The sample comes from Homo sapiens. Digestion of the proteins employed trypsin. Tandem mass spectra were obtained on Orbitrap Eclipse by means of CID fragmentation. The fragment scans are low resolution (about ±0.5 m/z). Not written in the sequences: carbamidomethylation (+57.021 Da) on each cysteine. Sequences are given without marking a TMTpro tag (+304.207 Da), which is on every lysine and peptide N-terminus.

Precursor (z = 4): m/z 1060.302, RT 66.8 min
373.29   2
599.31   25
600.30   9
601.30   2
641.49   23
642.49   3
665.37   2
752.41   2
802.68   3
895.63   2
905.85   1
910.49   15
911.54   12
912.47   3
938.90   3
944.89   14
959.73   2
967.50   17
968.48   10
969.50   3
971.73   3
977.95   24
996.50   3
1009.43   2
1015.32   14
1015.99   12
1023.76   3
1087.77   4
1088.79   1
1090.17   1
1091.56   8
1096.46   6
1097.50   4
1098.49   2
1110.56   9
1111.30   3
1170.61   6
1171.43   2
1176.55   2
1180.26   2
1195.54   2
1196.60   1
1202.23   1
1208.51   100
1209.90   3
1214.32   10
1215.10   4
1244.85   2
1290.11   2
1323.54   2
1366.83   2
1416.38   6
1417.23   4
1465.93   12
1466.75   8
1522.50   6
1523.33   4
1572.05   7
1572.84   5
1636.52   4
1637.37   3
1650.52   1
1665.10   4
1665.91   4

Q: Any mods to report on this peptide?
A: None to report.

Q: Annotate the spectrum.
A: y5 at 599.31; b6(2+) at 641.49; y9 at 967.50; y8 at 910.49; b21(2+) at 1465.93; y9+i at 968.48; y5+i at 600.30; b23(2+) at 1572.05; y10 at 1096.46; b22(2+) at 1522.50; b20(2+) at 1416.38; b25(2+) at 1665.10; y10+i at 1097.50; b24(2+) at 1636.52; b14(2+) at 1087.77; b13(2+) at 1023.76; b9(2+) at 802.68; b12(2+) at 959.73; b4 at 752.41; y11 at 1195.54; b3 at 665.37; y11+i at 1196.60

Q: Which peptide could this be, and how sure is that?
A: SCLSPKPPQGQEQQGQEDEVVLVEGPTLPETPR
Assignment confidence: 99%

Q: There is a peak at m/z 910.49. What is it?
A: m/z 910.49 represents y8, namely the last 8 residues (PTLPETPR), charge 1+.

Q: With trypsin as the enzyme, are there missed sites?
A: Missed sites: 0.

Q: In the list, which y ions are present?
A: y5, y8, y9, y10 and y11.

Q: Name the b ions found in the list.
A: b3, b4, b6, b9, b12, b13, b14, b20, b21, b22, b23, b24 and b25.